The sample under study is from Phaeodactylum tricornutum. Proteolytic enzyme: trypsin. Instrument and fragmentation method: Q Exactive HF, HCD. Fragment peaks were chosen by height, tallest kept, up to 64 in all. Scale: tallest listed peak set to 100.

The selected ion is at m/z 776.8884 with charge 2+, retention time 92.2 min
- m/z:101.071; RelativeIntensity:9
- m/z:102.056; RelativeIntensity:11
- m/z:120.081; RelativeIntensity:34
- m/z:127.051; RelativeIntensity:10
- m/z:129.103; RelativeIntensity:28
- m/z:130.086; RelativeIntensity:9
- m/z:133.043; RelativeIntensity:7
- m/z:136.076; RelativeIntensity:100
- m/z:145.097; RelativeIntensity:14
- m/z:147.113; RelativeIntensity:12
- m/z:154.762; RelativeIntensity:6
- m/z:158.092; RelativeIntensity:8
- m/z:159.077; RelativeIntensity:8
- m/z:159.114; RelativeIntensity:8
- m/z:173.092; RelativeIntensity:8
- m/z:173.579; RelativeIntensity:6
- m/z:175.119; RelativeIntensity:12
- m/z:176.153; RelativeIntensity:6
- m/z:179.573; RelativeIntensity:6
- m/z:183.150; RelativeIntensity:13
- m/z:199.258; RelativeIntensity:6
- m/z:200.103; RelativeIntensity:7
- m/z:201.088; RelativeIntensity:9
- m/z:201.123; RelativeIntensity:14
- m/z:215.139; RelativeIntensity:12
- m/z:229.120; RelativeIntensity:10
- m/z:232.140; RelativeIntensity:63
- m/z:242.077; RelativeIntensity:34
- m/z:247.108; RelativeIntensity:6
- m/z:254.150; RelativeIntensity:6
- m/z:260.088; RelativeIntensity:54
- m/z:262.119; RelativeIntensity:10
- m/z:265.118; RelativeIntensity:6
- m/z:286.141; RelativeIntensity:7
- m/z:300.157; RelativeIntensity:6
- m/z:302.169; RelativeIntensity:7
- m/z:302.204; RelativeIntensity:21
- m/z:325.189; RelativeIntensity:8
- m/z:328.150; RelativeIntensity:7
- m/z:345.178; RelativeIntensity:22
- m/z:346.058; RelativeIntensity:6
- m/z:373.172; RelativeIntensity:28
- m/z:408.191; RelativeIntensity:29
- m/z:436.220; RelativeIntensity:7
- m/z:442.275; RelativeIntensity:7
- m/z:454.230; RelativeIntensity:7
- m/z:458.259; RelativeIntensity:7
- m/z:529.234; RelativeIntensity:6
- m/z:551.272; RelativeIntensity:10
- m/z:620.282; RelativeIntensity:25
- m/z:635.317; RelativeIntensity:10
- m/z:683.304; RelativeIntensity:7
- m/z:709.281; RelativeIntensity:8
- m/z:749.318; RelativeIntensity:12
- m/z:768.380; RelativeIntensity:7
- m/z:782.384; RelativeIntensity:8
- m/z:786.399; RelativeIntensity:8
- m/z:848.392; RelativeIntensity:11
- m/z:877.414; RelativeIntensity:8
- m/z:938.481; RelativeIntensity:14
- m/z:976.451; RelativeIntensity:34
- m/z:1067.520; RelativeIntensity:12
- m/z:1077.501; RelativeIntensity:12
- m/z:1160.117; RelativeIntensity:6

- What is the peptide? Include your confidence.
  GSDLIEGVFNLC[+57.0215]TK - 99%

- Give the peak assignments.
  147.113 y1 | 408.191 y3 | 635.317 y5 | 782.384 y6 | 938.481 y8 | 1067.520 y9 | 260.088 b3 | 373.172 b4 | 129.103 y1-H2O | 130.086 y1-NH3 | 127.051 b2-H2O | 242.077 b3-H2O | 345.178 a4 | 768.380 precursor-NH3++ | 286.141 internal-EGV | 300.157 internal-IEG | 102.056 imm. E | 120.081 imm. F | 133.043 imm. C(cam)
Another precursor seems to contribute: QAGLTVTDVAEYTGAVEC[+57.0215]LDGR, 3+, precursor 775.71. Ions: 175.119 y1 | 200.103 b2 | 232.140 y2 | 620.282 y5 | 786.399 b8 | 848.392 y7 | 976.451 y9 | 1077.501 y10